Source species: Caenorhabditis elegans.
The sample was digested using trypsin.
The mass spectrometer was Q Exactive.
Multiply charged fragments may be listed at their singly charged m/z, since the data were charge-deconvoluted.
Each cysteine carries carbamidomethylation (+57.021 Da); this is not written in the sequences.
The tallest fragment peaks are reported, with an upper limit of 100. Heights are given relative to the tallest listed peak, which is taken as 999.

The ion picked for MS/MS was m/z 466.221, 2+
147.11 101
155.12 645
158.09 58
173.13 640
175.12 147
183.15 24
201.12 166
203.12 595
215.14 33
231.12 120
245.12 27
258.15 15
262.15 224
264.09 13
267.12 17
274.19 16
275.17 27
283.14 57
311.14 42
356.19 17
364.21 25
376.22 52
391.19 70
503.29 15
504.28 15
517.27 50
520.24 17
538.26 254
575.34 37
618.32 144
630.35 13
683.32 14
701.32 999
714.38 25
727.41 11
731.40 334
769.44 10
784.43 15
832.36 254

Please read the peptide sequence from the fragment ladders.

The 2+ precursor at m/z 466.221 corresponds to a neutral mass of 930.427 Da.

y series | from C-terminus | start H2O + H+ (19.018):
y1 175.12: +156.10 = R
y2 262.15: +87.03 = S
y3 391.19: +129.04 = E
y4 538.26: +147.07 = F
y5 701.32: +163.06 = Y
y6 832.36: +131.04 = M
What remains between the final y ion and the whole peptide (MH+)? 99.07 = V

Assigned peptide VMYFESR, theoretical mass 930.427 Da.

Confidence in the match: 0.99
Matched peaks: 158.09 = y1-NH3, 175.12 = y1, 203.12 = a2, 231.12 = b2, 245.12 = y2-NH3, 262.15 = y2, 283.14 = int(YF-CO), 311.14 = int(YF), 391.19 = y3, 538.26 = y4, 683.32 = y5-H2O, 701.32 = y5, 832.36 = y6